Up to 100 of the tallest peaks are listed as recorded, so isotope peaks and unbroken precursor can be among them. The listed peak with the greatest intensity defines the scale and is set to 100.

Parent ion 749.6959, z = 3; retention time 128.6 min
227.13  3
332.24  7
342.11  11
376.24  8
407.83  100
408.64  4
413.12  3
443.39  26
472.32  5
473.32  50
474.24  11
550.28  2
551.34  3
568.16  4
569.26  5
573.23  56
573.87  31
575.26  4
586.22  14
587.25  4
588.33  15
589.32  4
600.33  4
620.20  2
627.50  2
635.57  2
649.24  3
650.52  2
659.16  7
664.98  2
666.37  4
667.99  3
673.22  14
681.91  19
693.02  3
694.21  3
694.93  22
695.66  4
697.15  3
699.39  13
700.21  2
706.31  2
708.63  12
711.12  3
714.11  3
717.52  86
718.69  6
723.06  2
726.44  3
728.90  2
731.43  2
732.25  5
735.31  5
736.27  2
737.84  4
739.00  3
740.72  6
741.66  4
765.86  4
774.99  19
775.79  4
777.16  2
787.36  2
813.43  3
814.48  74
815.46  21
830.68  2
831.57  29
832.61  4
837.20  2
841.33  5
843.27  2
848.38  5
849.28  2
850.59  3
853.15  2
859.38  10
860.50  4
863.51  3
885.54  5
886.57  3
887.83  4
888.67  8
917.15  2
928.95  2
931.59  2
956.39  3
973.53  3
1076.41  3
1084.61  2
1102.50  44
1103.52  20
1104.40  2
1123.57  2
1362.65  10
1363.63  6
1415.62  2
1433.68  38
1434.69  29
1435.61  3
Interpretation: EQGATVLC(cam)GGEPYAPEDPK(tmt)
Reliability: very strong, 99%
Modifications: carbamidomethylation on C8 and a TMT 6/10/11-plex tag on K19
Formula: C94[13C]4H152N23[15N]O34S
Theoretical neutral mass: 2246.0728 Da
Cleavages seen: 13 of 18
Protein match: 4-trimethylaminobutyraldehyde dehydrogenase (Aldh9a1, Q9JLJ3)
Organism: Rattus norvegicus
Observed mass: 2246.066 Da
Peak labels: y_1 at 376.24, y_5 2+ at 407.83, y_6 2+ at 443.39, y_2 at 473.32, y_2 iso1 at 474.24, b_6-NH3 at 569.26, y_8 2+ at 573.23, b_6 at 586.22, b_6 iso1 at 587.25, y_3 at 588.33, y_3 iso1 at 589.32, b_12 2+ at 600.33, y_10 2+ at 666.37, b_13-H2O 2+ or b_13-NH3 2+ at 673.22, b_13 2+ at 681.91, y_11 2+ at 694.93, b_7 at 699.39, b_7 iso1 at 700.21, b_14-H2O 2+ at 708.63, b_14 2+ or y_4 at 717.52, y_12 2+ at 774.99, y_5 at 814.48, y_5 iso1 at 815.46, y_13 2+ at 831.57, b_8 at 859.38, b_8 iso1 at 860.50, y_6 at 885.54, y_6 iso1 at 886.57, y_15 2+ at 931.59, b_10 at 973.53, b_11 at 1102.50, b_11 iso1 at 1103.52, b_13 at 1362.65, b_13 iso1 at 1363.63, b_14-H2O at 1415.62, b_14 at 1433.68, b_14 iso1 at 1434.69

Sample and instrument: The origin of the sample is Rattus norvegicus. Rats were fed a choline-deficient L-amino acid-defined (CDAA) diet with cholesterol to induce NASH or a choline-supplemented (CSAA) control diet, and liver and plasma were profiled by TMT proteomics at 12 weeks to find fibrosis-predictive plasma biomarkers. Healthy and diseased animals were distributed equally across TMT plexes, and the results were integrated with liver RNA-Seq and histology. Proteolysis: trypsin. Instrument and fragmentation method: Orbitrap Fusion Lumos, CID. Fragment masses are of low resolution, good to about 0.5 m/z.